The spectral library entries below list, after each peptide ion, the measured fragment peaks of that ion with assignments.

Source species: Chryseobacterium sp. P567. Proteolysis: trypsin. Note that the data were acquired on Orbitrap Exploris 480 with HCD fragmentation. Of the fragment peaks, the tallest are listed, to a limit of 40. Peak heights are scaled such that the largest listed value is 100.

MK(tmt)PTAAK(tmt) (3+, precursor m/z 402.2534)
(110.071,20.13)
(115.086,7.45)
(156.077,8.31)
(171.113,13.99)
(173.150,6.57)
(175.119,13.11)
(176.160,6.97)
(181.097,10.57)
(199.108,9.84)
(202.078,93.62)
(230.170,100.00) <whole tag>
(247.197,7.71)
(248.181,12.31)
(253.119,11.70)
(273.213,5.80)
(289.208,9.67)
(317.203,10.75)
(330.270,5.92)
(331.236,6.97)
(345.197,48.72)
(358.229,7.72)
(370.215,6.66)
(371.780,10.36)
(374.223,44.24)
(376.276,48.96) <y1>
(386.260,40.70)
(447.314,38.21) <y2>
(459.313,14.63)
(489.306,37.26) <b2>
(491.303,6.77)
(518.350,43.58) <y3>
(523.818,8.82)
(524.316,20.00)
(615.330,6.94)
(619.399,30.41) <y4>
(629.382,8.93)
(648.434,11.90)
(649.431,14.84)
(650.433,22.89)
(716.449,6.99) <y5>
Reliability: 99%

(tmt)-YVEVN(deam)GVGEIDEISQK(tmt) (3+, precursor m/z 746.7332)
(110.071,10.52)
(120.081,34.18)
(136.076,10.05) <Y immonium>
(167.081,6.96)
(185.092,7.09)
(187.071,18.20) <int GE>
(202.078,31.98)
(229.118,13.15) <int VE>
(230.170,36.60) <whole tag>
(245.077,15.32) <int DE>
(358.160,8.78) <int EID>
(376.276,66.94) <y1>
(393.235,7.48) <b1>
(447.313,13.93)
(453.742,7.20)
(492.302,10.90) <b2>
(504.335,25.90) <y2>
(591.366,100.00) <y3>
(605.382,11.57)
(621.344,35.99) <b3>
(646.324,16.52)
(662.404,33.98)
(704.450,20.95) <y4>
(707.428,14.79)
(708.431,16.63)
(720.413,37.28) <b4>
(729.412,6.72)
(730.391,9.34)
(733.443,8.95)
(759.408,39.65)
(833.491,10.10) <y5>
(835.438,20.67) <b5>
(892.460,44.02) <b6>
(906.476,50.98)
(948.519,21.63) <y6>
(963.535,7.56) <a7>
(991.529,25.71) <b7>
(1019.561,26.29)
(1048.552,12.41) <b8>
(1177.594,31.13) <b9>
Reliability: 99%

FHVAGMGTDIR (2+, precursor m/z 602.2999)
(110.071,32.84) <H immonium>
(112.087,3.11) <R-NH3 immonium>
(120.081,8.24) <F immonium>
(136.076,9.14)
(138.066,2.21)
(156.113,2.03)
(158.092,3.88) <y1-NH3>
(166.061,26.39)
(175.119,22.58) <y1>
(202.078,22.11)
(209.140,13.11) <int HV-CO>
(212.118,11.02)
(230.170,9.97)
(237.135,9.09) <int HV>
(248.181,2.84)
(257.140,24.52) <a2>
(268.108,28.64)
(271.176,3.74) <y2-NH3>
(285.134,100.00) <b2>
(288.203,78.91) <y2>
(290.163,2.15)
(336.167,3.89)
(366.192,2.76) <b3-H2O>
(376.193,3.57)
(376.275,7.62)
(384.203,24.23) <b3>
(471.313,2.14)
(473.295,2.25)
(474.301,5.17)
(487.309,2.19)
(561.298,4.10) <y5>
(574.368,5.16)
(692.337,2.95) <y6>
(749.361,18.29) <y7>
(769.330,2.91)
(802.386,2.23) <y8-H2O>
(803.373,2.14) <y8-NH3>
(820.396,54.49) <y8>
(919.465,52.54) <y9>
(919.582,2.23)
Reliability: 90%
Could also be: FHVAGMGTDLR (10%)

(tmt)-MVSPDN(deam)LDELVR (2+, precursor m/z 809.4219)
(110.071,14.39)
(120.081,25.39)
(136.076,37.56)
(158.092,8.27) <y1-NH3>
(175.119,60.58) <y1>
(202.078,37.00)
(230.170,100.00) <whole tag>
(333.216,25.07) <a1>
(361.211,53.85) <b1>
(376.275,25.55)
(387.271,18.32) <y3>
(432.285,11.20) <a2>
(443.249,25.24)
(460.279,36.61) <b2>
(516.314,64.16) <y4>
(547.311,38.79) <b3>
(557.304,8.82)
(563.293,19.71)
(614.324,20.64)
(667.393,8.34)
(699.378,19.43)
(744.424,47.49) <y6>
(759.390,22.91) <b5>
(820.442,10.35)
(859.450,32.17) <y7>
(874.416,48.00) <b6>
(951.491,8.87)
(987.504,8.61) <b7>
(1026.880,9.05)
(1071.532,28.62) <y9>
(1102.527,28.40) <b8>
(1158.562,33.58) <y10>
(1231.571,25.31) <b9>
(1257.633,30.97) <y11>
(1344.654,9.14) <b10>
(1388.673,13.04)
(1459.703,9.08)
(1460.707,27.53)
(1461.712,29.59)
(1463.717,34.45)
Reliability: 99%